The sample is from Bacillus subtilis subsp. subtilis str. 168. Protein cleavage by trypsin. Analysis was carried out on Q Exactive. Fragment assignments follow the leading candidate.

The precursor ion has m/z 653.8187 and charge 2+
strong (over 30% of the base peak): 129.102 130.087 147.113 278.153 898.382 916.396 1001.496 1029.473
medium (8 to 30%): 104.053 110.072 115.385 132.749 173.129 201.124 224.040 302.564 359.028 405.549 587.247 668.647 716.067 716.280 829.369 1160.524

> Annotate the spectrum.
{"147.113": "y1 +K", "278.153": "y2 +M", "587.247": "b5", "716.280": "b6 +E", "829.369": "b7 +I", "916.396": "b8 +S", "1029.473": "b9 +L", "1160.524": "b10 +M", "129.102": "y1-H2O", "130.087": "y1-NH3", "898.382": "b8-H2O", "173.129": "int. IS-CO", "201.124": "int. IS", "104.053": "M immonium"}

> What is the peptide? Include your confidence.
1. REEGDEISLMK 99%

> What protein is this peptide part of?
Vegetative protein 296 (sufC, P80866), residues 111 to 121.

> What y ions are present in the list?
y1 and y2.